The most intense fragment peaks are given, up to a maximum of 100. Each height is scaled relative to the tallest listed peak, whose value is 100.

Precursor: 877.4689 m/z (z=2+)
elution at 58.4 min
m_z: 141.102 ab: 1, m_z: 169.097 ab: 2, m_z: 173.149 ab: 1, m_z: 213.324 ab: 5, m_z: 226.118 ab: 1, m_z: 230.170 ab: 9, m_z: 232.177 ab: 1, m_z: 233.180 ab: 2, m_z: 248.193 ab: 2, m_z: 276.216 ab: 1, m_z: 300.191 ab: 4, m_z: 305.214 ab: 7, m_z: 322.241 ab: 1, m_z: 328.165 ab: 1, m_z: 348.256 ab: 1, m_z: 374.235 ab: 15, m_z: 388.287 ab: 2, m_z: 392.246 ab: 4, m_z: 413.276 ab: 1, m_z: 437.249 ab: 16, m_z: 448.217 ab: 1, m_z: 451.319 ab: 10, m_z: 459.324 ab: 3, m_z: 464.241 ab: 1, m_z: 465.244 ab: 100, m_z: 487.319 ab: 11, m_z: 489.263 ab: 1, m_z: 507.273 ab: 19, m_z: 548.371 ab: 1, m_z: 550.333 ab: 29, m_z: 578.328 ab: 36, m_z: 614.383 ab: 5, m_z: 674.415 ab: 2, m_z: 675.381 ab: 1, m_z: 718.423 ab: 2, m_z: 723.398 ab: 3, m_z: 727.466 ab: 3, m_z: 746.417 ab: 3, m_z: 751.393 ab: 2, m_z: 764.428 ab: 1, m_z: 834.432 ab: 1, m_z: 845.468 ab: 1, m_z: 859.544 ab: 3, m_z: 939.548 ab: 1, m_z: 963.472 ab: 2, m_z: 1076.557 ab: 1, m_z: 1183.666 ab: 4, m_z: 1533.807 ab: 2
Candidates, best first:
- [TMTpro]-SDPFM[Oxidation]EIYK[TMTpro] (confidence 0.90)
Modified residues: a TMTpro tag on the N-terminus, oxidation on M5 and a TMTpro tag on K9
Elemental formula: C68[13C]14H126N12[15N]4O23S
Calculated monoisotopic mass: 1752.9254 Da
Mass error: -1.2 ppm
Intensity explained: 20%
Backbone bonds with an ion: 6 of 8
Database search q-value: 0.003
From protein: Copine-6 (Cpne6, A6KH05)
Organism: Rattus norvegicus
Observed mass: 1752.923 Da
Peak assignments:
ion	m/z
y1	451.32
y2	614.38
y3	727.47
b1	392.25
b2	507.27
b4	751.39
y5-64	939.55
y7-64	1183.67
b2-18	489.26
b5-64	834.43
b6-64	963.47
b7-64	1076.56
a4	723.40
precursor-64^2	845.47
intact tag	305.21

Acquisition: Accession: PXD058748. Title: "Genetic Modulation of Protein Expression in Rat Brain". Organism of origin: Rattus norvegicus. Conditions of this sample: material: whole brain. The digest was prepared with trypsin. The measurements used Orbitrap Fusion as the mass spectrometer and HCD for fragmentation.